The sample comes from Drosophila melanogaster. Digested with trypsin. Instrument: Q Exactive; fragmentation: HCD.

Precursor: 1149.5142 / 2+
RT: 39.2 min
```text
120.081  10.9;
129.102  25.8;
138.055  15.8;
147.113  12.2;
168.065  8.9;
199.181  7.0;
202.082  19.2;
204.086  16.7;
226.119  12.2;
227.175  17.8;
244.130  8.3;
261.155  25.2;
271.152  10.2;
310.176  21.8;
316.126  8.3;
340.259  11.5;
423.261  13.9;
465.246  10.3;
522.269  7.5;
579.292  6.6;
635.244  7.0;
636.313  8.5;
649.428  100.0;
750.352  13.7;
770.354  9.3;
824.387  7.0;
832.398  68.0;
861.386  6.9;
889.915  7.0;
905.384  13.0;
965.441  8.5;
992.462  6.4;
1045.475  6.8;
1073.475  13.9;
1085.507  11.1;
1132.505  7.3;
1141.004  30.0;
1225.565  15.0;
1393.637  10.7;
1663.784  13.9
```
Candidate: NSNFGN(deam)NRPAPYSQGGGGGGFNK
Probability correct: 99%
Mods: deamidation on N6
Elemental formula: C97H140N32O34
Monoisotopic mass: 2297.0210 Da
Backbone bonds with an ion: 14 of 22
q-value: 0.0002
From protein: Heterogeneous nuclear ribonucleoprotein 87F (Hrb87F, P48810)
Location: 331-353
Species: Drosophila melanogaster
Measured neutral mass: 2297.014 Da
Assigned peaks: 120.081: immonium F; 129.102: y(1)-18; 147.113: y(1); 202.082: b(2); 244.130: y(2)-17; 261.155: y(2); 271.152: int NR; 316.126: b(3); 465.246: y(4); 522.269: y(5); 579.292: y(6); 635.244: b(6); 636.313: y(7); 750.352: y(9); 832.398: y(17)^2; 861.386: y(10)-17; 889.915: y(18)^2; 905.384: b(8); 965.441: y(11); 1045.475: a(10); 1073.475: b(10); 1141.004: precursor-17^2; 1225.565: y(13); 1393.637: y(15); 1663.784: y(17)